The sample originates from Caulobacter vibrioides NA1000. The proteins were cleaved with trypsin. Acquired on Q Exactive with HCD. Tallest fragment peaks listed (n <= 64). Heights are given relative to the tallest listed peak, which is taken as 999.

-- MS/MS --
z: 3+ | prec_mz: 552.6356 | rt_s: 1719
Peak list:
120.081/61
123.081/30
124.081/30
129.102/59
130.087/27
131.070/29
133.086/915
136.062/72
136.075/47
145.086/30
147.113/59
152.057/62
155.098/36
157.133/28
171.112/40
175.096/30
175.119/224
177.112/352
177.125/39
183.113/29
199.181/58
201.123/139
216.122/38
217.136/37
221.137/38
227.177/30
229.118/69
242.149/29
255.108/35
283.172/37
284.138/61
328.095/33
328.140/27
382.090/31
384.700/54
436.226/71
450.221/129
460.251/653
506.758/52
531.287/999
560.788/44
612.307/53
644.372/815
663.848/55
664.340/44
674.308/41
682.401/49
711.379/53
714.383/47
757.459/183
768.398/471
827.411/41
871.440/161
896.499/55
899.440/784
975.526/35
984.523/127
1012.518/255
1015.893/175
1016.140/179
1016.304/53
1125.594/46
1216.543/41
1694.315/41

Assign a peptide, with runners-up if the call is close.
TPDRAAVGMILAGLDR (very strong, 99%)

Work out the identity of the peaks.
175.119 [y1], 460.251 [y4], 531.287 [y5], 644.372 [y6], 757.459 [y7], 612.307 [b6], 711.379 [b7], 768.398 [b8], 384.700 [b8(2+)], 899.440 [b9], 450.221 [b9(2+)], 1012.518 [b10], 506.758 [b10(2+)], 1125.594 [b11], 171.112 [a2], 871.440 [a9], 984.523 [a10], 199.181 [internal IL-28], 201.123 [internal LD-28], 227.177 [internal IL], 229.118 [internal LD], 242.149 [internal AAV]

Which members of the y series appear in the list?
y1, y4, y5, y6 and y7.